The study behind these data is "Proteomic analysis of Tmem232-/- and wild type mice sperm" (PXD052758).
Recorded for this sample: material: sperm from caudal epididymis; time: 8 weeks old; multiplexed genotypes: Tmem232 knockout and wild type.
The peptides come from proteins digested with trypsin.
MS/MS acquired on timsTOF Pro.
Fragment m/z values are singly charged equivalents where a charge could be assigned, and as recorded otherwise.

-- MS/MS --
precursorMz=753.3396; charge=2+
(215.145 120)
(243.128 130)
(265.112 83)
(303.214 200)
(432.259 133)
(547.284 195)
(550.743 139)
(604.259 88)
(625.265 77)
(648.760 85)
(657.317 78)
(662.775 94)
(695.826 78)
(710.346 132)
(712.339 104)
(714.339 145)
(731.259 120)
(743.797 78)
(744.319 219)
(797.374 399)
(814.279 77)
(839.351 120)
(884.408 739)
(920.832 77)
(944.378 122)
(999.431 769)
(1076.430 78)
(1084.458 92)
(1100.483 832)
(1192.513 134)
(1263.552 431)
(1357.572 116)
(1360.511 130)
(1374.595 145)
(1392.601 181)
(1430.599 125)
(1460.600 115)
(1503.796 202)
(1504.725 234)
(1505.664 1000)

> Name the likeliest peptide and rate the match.
LEYTDSSYDEKR
Assignment confidence: high

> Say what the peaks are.
1100.483 = y9; 999.431 = y8; 884.408 = y7; 1263.552 = y10; 797.374 = y6; 303.214 = y2; 547.284 = y4; 1392.601 = y11; 1374.595 = y11-H2O; 550.743 = y9++; 432.259 = y3; 710.346 = y5; 604.259 = b5-H2O

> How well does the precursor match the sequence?
Using the theoretical m/z of 753.3414, one obtains an error of -2.3 ppm.